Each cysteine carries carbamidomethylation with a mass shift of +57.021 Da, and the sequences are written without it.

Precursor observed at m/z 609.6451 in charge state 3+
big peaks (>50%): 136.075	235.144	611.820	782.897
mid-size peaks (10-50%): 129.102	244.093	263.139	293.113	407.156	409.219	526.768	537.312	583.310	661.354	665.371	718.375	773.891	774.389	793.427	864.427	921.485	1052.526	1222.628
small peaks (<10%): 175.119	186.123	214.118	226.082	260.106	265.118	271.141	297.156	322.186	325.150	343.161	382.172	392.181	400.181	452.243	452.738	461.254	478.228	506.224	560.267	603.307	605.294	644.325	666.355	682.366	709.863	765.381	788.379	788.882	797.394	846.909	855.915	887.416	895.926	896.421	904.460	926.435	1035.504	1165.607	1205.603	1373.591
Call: VYENVGLMQQQKSFR
Confidence: near certain, 99%
Modifications: none
Formula: C80H127N23O24S
Calculated monoisotopic mass: 1825.9145 Da
Mass error: -0.6 ppm
Matched intensity: 90%
Bonds covered: 14 of 14
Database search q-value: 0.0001
Protein match: Tyrosine-protein phosphatase non-receptor type 11 (PTPN11, Q06124)
Location: 579-593
Protein's organism: Homo sapiens
Peak labels: 175.119 -> y1, 322.186 -> y2, 409.219 -> y3, 537.312 -> y4, 665.371 -> y5, 793.427 -> y6, 921.485 -> y7, 1052.526 -> y8, 526.768 -> y8^2+, 1165.607 -> y9, 583.310 -> y9^2+, 1222.628 -> y10, 611.820 -> y10^2+, 661.354 -> y11^2+, 718.375 -> y12^2+, 782.897 -> y13^2+, 864.427 -> y14^2+, 263.139 -> b2, 392.181 -> b3, 506.224 -> b4, 605.294 -> b5, 709.863 -> b12^2+, 904.460 -> y7-17, 452.243 -> y7-18^2+, 452.738 -> y7-17^2+, 1035.504 -> y8-17, 1205.603 -> y10-17, 603.307 -> y10-17^2+, 773.891 -> y13-18^2+, 774.389 -> y13-17^2+, 855.915 -> y14-17^2+, 235.144 -> a2, 478.228 -> a4, 186.123 -> internal NV-28, 214.118 -> internal NV, 226.082 -> internal EN-18, 244.093 -> internal EN, 260.106 -> internal MQ, 265.118 -> internal YE-28, 271.141 -> internal NVG, 293.113 -> internal YE, 325.150 -> internal ENV-18, 343.161 -> internal ENV, 400.181 -> internal ENVG, 407.156 -> internal YEN, 136.075 -> immonium Y

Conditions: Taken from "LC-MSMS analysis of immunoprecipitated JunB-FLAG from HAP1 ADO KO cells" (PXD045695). The sample under study is from Homo sapiens. The study asks whether N-terminal cysteine proteins are acetylated by NatA or oxidised by the oxygen-sensing enzyme ADO. Here, FLAG-tagged JunB was immunoprecipitated from ADO knockout HAP1 cells treated with control siRNA or siRNA against NAA10 or NAA20, with two biological replicates each. The JunB N-terminal acetylation status was then determined by LC-MS/MS. The sample: strain: HAP1; material: cells; genotype: ADO knockout, transfected with JUNB-FLAG plasmid; health: chronic myelogenous leukemia derived cell line; treatment: non-targeting control siRNA; dose: 25 nM siRNA; medium: IMDM; extract: JUNB-FLAG immunoprecipitation (Flag-Trap), Arg-C digest. Spectra from Orbitrap Eclipse, fragmentation method HCD.